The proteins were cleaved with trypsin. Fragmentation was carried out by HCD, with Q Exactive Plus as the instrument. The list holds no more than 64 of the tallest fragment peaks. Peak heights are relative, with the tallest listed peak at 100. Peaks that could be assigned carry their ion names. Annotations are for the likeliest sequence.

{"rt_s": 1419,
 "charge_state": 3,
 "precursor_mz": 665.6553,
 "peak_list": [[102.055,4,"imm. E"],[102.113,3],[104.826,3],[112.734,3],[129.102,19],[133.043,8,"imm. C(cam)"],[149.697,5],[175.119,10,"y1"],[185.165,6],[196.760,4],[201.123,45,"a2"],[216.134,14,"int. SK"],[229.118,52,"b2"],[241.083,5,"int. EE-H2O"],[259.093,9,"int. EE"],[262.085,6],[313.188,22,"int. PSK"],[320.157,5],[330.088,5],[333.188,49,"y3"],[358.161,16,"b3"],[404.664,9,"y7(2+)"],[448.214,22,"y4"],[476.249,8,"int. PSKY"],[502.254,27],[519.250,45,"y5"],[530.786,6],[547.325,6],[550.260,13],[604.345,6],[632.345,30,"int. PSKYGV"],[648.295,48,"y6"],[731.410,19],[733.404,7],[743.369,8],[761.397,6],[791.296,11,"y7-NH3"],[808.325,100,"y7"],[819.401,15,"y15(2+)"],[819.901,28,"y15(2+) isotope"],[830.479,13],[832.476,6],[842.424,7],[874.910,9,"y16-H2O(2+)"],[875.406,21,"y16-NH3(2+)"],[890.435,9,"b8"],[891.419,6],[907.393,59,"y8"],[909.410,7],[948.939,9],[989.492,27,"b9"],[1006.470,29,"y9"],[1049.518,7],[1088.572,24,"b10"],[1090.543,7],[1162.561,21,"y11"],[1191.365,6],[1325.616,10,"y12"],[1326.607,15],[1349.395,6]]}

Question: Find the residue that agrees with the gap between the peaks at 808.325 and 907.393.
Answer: They sit 99.068 apart, and that matches valine (V) (residue mass 99.068).

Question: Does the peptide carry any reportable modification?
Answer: Yes. Mods: carbamidomethylation on C12.

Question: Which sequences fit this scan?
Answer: VEEPSKYGVVVC(cam)EADTGR [confident, 99%]

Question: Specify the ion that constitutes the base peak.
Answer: m/z 808.325 represents y7, namely the last 7 residues (CEADTGR), charge 1+.